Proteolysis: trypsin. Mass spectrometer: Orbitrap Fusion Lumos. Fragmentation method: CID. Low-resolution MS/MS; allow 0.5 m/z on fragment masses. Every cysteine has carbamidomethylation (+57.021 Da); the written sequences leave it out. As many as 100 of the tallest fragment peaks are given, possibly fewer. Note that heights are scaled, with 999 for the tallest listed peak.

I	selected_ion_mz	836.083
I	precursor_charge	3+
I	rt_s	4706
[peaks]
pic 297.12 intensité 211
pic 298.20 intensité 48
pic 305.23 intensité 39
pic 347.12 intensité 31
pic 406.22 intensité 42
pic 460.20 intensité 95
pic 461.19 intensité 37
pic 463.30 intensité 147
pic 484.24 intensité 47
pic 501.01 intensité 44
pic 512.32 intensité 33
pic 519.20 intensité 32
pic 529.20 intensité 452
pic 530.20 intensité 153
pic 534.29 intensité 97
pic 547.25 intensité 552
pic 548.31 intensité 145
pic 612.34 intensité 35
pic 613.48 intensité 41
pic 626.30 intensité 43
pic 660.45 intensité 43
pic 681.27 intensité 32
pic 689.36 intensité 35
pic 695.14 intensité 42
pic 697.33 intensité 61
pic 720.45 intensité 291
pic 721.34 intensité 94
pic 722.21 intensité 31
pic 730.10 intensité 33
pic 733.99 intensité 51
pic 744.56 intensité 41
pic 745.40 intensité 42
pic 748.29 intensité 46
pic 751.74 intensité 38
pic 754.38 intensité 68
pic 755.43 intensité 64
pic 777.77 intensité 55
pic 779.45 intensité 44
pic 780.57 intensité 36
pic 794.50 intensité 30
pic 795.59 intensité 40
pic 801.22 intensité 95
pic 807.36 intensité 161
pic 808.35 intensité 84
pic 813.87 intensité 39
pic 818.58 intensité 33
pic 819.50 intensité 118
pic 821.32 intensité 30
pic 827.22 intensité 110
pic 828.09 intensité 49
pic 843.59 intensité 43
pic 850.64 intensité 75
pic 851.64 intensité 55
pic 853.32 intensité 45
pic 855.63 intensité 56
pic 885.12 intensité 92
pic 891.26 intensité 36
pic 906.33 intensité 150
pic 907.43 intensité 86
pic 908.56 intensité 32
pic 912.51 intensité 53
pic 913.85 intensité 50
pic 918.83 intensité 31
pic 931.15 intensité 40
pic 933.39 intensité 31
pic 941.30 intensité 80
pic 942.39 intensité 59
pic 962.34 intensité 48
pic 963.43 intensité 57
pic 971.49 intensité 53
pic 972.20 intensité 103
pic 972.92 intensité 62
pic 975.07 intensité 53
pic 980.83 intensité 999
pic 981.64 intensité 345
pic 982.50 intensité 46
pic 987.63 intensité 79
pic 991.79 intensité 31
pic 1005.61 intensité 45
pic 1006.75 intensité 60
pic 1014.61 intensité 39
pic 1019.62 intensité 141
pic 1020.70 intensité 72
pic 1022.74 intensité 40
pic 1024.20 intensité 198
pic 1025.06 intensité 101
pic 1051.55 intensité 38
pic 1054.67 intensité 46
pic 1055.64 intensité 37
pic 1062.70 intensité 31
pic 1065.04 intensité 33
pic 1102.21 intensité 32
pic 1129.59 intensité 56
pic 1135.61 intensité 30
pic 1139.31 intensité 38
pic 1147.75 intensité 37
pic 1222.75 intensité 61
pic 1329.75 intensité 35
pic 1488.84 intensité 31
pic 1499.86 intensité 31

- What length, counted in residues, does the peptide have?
  23 amino acid residues.

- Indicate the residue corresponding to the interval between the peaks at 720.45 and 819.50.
  The step is 99.05; valine (V) has residue mass 99.07 and matches it.

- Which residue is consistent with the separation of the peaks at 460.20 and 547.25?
  The residue matching the gap of 87.05 is serine (S), residue mass 87.03.

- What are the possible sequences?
  [Gln->pyro-Glu]-QGQYSPYPVEQQVISVWAGTTGK, 0.99

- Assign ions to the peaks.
  y3+	305.23
y4+	406.22
y5+	463.30
y6+	534.29
y7+	720.45
y8+	819.50
y9+	906.33
y10+	1019.62
y16++	850.64
y18++	980.83
y19++	1024.20
b3+	297.12
b4+	460.20
b5+	547.25
b7+	807.36
b14++	801.22
b5-H2O+	529.20
b6-H2O+	626.30
b16-H2O++	885.12
b4+ 13C	461.19
b5+ 13C	548.31
y7+ 13C	721.34
b7+ 13C	808.35
y9+ 13C	907.43
y10+ 13C	1020.70